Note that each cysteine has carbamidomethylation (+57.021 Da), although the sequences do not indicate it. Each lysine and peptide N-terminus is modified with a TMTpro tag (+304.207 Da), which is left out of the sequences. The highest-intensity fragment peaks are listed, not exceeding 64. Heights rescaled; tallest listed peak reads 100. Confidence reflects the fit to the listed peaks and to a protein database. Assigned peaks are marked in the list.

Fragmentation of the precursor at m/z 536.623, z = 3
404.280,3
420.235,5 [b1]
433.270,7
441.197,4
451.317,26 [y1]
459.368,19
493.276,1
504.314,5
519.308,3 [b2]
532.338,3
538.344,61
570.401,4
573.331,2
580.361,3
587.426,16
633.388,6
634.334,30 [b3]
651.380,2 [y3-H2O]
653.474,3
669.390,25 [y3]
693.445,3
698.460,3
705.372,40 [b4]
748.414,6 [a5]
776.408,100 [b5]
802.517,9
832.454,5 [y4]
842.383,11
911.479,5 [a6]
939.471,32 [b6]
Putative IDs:
* DVDAAYMSK: 0.99
Modifications: only the fixed ones
Bond coverage: 7 of 8
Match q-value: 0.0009
Taxon: Homo sapiens
Order not fixed by the main ion series: M7-S8

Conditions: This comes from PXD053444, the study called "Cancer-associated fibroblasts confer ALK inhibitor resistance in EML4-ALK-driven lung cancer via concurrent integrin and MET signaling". The sample was obtained from Homo sapiens. Sample details: run type: fraction series; extract: whole proteome (no phospho-enrichment); tmt channels: vehicle (DMSO) or ALK inhibitor (AL1), monoculture or coculture with fibroblasts, 4 replicates each; fraction: 12. The digestion used trypsin. Instrument used: Q Exactive.